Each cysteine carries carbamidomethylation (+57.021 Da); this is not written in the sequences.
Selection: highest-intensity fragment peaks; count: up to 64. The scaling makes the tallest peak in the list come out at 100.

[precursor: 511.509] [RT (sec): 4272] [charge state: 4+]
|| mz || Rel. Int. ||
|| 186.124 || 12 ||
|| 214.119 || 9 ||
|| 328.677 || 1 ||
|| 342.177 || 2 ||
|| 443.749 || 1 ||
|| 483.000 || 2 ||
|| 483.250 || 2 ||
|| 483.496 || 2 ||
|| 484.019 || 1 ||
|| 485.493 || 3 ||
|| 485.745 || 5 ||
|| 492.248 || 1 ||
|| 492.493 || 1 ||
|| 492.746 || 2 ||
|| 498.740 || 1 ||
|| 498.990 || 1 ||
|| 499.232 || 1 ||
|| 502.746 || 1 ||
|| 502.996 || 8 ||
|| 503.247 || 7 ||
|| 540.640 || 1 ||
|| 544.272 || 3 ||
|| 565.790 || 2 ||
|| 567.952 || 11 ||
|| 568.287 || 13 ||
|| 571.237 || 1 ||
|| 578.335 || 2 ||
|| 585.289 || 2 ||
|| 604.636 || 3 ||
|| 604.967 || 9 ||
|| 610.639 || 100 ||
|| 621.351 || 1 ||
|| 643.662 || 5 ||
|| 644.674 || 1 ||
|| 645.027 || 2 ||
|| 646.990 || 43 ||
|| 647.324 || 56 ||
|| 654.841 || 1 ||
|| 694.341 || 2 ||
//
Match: NVQASRQESYTEDFIKK
How sure: 90%
PTMs: none | Calculated mass: 2042.0069 Da | Backbone bonds with an ion: 6 of 16 | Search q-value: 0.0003 | Source protein: Small ribosomal subunit protein uS9m (Mrps9, Q9D7N3) | Protein positions: 60-76 | Measured neutral mass: 2042.007 Da
Interpreted peaks: 186.124 is a2, 214.119 is b2, 328.677 is b6²⁺, 342.177 is b3, 483.000 is y16⁴⁺, 483.250 is y16⁴⁺ 13C, 483.496 is y16⁴⁺ 13C2, 544.272 is y13³⁺, 565.790 is y9²⁺, 567.952 is y14³⁺, 568.287 is y14³⁺ 13C, 610.639 is y15³⁺, 643.662 is y16³⁺, 694.341 is y11²⁺

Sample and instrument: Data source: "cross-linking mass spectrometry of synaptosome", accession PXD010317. Derived from Mus musculus. Recorded for this sample: run type: fraction series; strain: C57BL/6; material: hippocampus; extract: synaptosome fraction; treatment: DSSO cross-linking; fraction: SCX fraction 18. The enzyme used for digestion was trypsin. Instrument: LTQ Orbitrap Elite, CID.